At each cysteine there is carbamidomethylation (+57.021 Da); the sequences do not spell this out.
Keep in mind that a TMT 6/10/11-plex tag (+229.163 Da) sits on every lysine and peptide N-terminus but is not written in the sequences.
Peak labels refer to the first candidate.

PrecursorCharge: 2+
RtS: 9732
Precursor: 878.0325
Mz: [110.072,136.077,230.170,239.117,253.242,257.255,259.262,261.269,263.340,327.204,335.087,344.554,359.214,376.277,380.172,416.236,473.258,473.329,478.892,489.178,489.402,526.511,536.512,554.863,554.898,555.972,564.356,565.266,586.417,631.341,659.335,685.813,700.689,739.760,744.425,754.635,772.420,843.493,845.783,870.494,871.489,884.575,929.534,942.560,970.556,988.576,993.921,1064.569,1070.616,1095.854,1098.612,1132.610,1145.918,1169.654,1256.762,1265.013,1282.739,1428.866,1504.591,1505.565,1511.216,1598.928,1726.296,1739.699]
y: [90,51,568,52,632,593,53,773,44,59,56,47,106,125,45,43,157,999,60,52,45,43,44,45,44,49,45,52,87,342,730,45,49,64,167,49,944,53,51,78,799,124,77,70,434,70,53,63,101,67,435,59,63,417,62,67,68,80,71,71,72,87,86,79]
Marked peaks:
y2: 473.329
b5: 772.420
b6: 871.489
b4: 659.335
tag ion: 230.170
b8: 1098.612
b7: 970.556
b9: 1169.654
a4: 631.341
a5: 744.425
b3: 473.258
y1: 376.277
y6: 884.575
b1: 359.214
a8: 1070.616
y3: 586.417
a7: 942.560
b10: 1282.739
int. VVQ: 327.204
a6: 843.493
b2: 416.236
Peptide: EGGWIVVQAIPK
Reliability: 99%
Alternatives: nothing close
Mods: only the fixed ones | Elemental formula: C77[13C]8H137N17[15N]2O20 | Mass error: +0.5 ppm | Share of listed intensity explained: 61% | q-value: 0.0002 | Order not fixed by the main ion series: none

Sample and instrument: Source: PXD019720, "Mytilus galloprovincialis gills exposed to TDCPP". The sample analysed here came from Mytilus galloprovincialis. Experimental condition: run type: fraction series; material: gills; mixed conditions: control, solvent control (acetone) and TDCPP 10 µg/L at 7 and 28 days; extract: high pH reversed-phase peptide fraction; fraction: fraction 7. Proteolytic enzyme: trypsin. Analysis was carried out on LTQ Orbitrap Elite.